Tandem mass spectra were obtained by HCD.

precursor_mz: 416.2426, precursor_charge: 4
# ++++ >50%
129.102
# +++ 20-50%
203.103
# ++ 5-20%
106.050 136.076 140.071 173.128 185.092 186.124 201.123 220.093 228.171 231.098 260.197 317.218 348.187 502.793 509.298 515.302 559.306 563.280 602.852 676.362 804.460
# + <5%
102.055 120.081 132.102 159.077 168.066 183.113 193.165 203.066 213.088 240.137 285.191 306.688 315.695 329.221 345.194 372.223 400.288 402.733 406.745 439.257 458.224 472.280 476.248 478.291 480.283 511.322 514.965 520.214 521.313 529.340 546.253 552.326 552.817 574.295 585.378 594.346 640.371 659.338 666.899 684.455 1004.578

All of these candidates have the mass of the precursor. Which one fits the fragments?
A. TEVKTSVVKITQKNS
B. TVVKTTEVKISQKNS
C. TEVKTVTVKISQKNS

Selected: C, TEVKTVTVKISQKNS. Matching the b and y ions to the spectrum gives 9 for A, 11 for B and 15 for C.

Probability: 0.99
Fragment matches: 102.055 imm. E, 106.050 y1, 203.066 y2-NH3, 203.103 a2, 213.088 b2-H2O, 220.093 y2, 231.098 b2, 329.221 internal VKT, 348.187 y3, 402.733 y7++, 476.248 y4, 502.793 y9++, 546.253 y5-NH3, 552.326 y10++, 559.306 b5, 563.280 y5, 602.852 y11++, 640.371 b6-H2O, 659.338 y6-NH3, 666.899 y12++, 676.362 y6, 804.460 y7, 1004.578 y9